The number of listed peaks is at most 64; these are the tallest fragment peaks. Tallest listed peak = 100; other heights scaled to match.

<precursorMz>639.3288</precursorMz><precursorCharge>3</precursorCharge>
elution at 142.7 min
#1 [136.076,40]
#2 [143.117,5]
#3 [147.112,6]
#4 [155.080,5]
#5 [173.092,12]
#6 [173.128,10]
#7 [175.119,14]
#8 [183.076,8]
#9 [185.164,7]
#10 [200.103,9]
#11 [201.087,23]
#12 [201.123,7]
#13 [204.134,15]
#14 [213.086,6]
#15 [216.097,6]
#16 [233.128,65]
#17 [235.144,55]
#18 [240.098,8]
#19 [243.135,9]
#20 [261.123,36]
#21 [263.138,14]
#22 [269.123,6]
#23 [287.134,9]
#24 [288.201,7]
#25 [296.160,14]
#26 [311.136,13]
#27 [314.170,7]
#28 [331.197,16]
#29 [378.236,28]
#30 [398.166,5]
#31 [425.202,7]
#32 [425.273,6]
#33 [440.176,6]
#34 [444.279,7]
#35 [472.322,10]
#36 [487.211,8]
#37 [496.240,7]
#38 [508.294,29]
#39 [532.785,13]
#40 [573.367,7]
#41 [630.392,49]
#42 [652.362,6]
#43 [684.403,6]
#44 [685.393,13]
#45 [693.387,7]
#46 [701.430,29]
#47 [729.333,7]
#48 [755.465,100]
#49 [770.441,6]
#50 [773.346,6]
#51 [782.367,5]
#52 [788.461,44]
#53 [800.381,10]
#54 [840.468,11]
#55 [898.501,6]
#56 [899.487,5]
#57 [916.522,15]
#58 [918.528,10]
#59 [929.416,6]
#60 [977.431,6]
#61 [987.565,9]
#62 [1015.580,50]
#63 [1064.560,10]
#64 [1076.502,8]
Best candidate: EALEASQAEAQSAGTALLR [99%]
Molecular formula: C79H134N24O31; Calculated mass: 1914.9647 Da; Precursor mass error: -0.1 ppm; Explained intensity: 34%; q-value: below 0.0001; Observed mass: 1914.965 Da; Order not shown by the fragments: E1-A2, E4-Q7, A16-L17
Peak labels:
#1 [136.076,40] "?"
#2 [143.117,5] "?"
#3 [147.112,6] "?"
#4 [155.080,5] "?"
#5 [173.092,12] "a2"
#6 [173.128,10] "?"
#7 [175.119,14] "y1"
#8 [183.076,8] "b2-H2O"
#9 [185.164,7] "?"
#10 [200.103,9] "?"
#11 [201.087,23] "b2"
#12 [201.123,7] "?"
#13 [204.134,15] "?"
#14 [213.086,6] "?"
#15 [216.097,6] "internal SAG"
#16 [233.128,65] "?"
#17 [235.144,55] "?"
#18 [240.098,8] "?"
#19 [243.135,9] "?"
#20 [261.123,36] "?"
#21 [263.138,14] "?"
#22 [269.123,6] "internal ASQ-H2O"
#23 [287.134,9] "internal ASQ"
#24 [288.201,7] "y2"
#25 [296.160,14] "b3-H2O"
#26 [311.136,13] "?"
#27 [314.170,7] "b3"
#28 [331.197,16] "?"
#29 [378.236,28] "?"
#30 [398.166,5] "?"
#31 [425.202,7] "b4-H2O"
#32 [425.273,6] "?"
#33 [440.176,6] "?"
#34 [444.279,7] "?"
#35 [472.322,10] "y4"
#36 [487.211,8] "?"
#37 [496.240,7] "b5-H2O"
#38 [508.294,29] "?"
#39 [532.785,13] "?"
#40 [573.367,7] "y5"
#41 [630.392,49] "y6"
#42 [652.362,6] "?"
#43 [684.403,6] "y7-NH3"
#44 [685.393,13] "?"
#45 [693.387,7] "?"
#46 [701.430,29] "y7"
#47 [729.333,7] "b7"
#48 [755.465,100] "?"
#49 [770.441,6] "y8-H2O"
#50 [773.346,6] "?"
#51 [782.367,5] "b8-H2O"
#52 [788.461,44] "y8"
#53 [800.381,10] "b8"
#54 [840.468,11] "?"
#55 [898.501,6] "y9-H2O"
#56 [899.487,5] "y9-NH3"
#57 [916.522,15] "y9"
#58 [918.528,10] "?"
#59 [929.416,6] "b9"
#60 [977.431,6] "?"
#61 [987.565,9] "y10"
#62 [1015.580,50] "?"
#63 [1064.560,10] "?"
#64 [1076.502,8] "?"

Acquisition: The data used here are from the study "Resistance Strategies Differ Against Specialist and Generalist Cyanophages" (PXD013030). Sample details: organism: Synechococcus; treatment: cyanophage infection. Digested with trypsin. The fragmentation method was HCD, and the measurements were made on Q Exactive.